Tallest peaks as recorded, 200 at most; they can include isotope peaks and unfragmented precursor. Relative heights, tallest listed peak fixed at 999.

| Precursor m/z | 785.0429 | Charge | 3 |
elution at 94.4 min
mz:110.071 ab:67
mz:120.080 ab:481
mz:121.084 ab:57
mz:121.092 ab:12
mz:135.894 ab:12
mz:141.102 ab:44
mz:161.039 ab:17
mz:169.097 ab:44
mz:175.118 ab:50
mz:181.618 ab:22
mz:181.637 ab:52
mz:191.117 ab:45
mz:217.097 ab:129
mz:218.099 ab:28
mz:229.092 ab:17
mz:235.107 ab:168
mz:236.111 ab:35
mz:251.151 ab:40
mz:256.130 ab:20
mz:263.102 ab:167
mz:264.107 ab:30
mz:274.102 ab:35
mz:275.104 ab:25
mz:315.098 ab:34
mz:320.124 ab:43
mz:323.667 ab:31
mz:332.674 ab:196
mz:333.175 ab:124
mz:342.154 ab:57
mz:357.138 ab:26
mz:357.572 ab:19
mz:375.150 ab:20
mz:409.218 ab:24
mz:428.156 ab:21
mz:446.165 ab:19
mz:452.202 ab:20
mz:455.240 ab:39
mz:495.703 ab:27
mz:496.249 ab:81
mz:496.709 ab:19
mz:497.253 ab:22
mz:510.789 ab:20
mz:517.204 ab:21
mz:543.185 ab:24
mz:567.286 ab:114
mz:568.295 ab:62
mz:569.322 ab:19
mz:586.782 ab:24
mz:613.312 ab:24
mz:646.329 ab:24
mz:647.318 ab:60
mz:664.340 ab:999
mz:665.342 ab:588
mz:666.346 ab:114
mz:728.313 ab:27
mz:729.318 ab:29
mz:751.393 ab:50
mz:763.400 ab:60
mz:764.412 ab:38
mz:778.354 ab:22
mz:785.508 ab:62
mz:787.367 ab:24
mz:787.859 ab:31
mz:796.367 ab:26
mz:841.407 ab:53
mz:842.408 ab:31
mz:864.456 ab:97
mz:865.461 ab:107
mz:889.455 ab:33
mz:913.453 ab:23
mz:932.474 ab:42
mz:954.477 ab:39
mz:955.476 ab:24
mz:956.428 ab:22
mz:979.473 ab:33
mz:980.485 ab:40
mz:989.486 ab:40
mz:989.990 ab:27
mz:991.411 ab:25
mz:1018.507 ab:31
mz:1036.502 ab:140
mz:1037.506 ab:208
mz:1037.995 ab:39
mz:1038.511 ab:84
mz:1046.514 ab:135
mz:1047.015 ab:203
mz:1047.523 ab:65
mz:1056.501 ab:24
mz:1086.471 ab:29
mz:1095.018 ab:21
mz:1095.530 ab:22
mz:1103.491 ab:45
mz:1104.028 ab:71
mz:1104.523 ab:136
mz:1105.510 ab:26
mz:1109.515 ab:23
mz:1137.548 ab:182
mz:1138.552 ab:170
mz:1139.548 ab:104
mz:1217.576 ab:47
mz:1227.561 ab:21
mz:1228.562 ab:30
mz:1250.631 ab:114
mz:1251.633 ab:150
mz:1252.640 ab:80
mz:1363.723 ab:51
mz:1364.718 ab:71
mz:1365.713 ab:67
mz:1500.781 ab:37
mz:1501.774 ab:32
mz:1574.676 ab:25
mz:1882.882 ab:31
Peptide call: FDGGNSAGFHLLTGDTVPASFSR (firm)
PTMs: none
Chemical formula: C104H153N29O34
Calculated mass: 2352.1135 Da
Bond coverage: 15 of 22
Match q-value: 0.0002
Precursor neutral mass: 2352.107 Da
Order not fixed by the main ion series: F1-D2, G4-F9, F21-S22
Annotated peaks:
y1: 175.118
y3: 409.218
y4: 496.249
y5: 567.286
y6: 664.340
y6^2+: 332.674
y7: 763.400
y8: 864.456
y9: 979.473
y10: 1036.502
y11: 1137.548
y12: 1250.631
y13: 1363.723
y14: 1500.781
b2: 263.102
b3: 320.124
b10^2+: 495.703
b11: 1103.491
y6-H2O: 646.329
y6-NH3: 647.318
y6-H2O^2+: 323.667
y19-NH3^2+: 980.485
y21-NH3^2+: 1037.506
y22-NH3^2+: 1095.018
b11-NH3: 1086.471
a2: 235.107
internal PA-CO: 141.102
internal PA: 169.097
internal GGN: 229.092
internal HL: 251.151
internal PAS: 256.130
internal TGD: 274.102
internal GFH: 342.154
internal TGDT: 375.150
internal GFHL: 455.240
imm(H): 110.071
imm(F): 120.080
imm(F) isotope: 121.084
a2 isotope: 236.111
b2 isotope: 264.107
y6^2+ isotope: 333.175
y4 isotope: 497.253
y5 isotope: 568.295
y6 isotope: 665.342
y6 2nd isotope: 666.346
y8 isotope: 865.461
y11 isotope: 1138.552
y11 2nd isotope: 1139.548
y12 isotope: 1251.633
y12 2nd isotope: 1252.640
y13 isotope: 1364.718
y13 2nd isotope: 1365.713
y14 isotope: 1501.774

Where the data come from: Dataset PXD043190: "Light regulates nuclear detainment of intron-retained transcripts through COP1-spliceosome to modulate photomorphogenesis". The sample was obtained from Arabidopsis thaliana. Conditions of this sample: genotype: DCS3 overexpression (HA tag); treatment: immunoprecipitation bait DCS3 (HA tag). The digestion used trypsin. The measurements used Orbitrap Fusion as the mass spectrometer and HCD for fragmentation.